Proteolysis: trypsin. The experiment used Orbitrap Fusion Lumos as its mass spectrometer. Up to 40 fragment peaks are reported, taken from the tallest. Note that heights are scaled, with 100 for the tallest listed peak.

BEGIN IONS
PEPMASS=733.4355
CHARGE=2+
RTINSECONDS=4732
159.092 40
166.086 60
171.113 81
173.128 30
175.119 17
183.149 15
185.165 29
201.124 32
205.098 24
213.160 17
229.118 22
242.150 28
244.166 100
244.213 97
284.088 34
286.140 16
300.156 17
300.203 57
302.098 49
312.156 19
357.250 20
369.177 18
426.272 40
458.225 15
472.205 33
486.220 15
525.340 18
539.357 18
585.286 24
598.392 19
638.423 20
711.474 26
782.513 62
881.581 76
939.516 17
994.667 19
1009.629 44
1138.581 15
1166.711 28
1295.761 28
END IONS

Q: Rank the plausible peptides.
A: {"AVEGDIVALQLLPK": "99%"}

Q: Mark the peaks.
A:
- 171.113: b_2
- 244.166: y_2
- 284.088: internal EGD-H2O
- 286.140: internal VEG
- 300.156: b_3
- 302.098: internal EGD
- 357.250: y_3
- 426.272: internal ALQL
- 472.205: b_5
- 585.286: b_6
- 598.392: y_5
- 711.474: y_6
- 782.513: y_7
- 881.581: y_8
- 994.667: y_9
- 1166.711: y_11
- 1295.761: y_12

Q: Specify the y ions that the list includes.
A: y2, y3, y5, y6, y7, y8, y9, y11 and y12.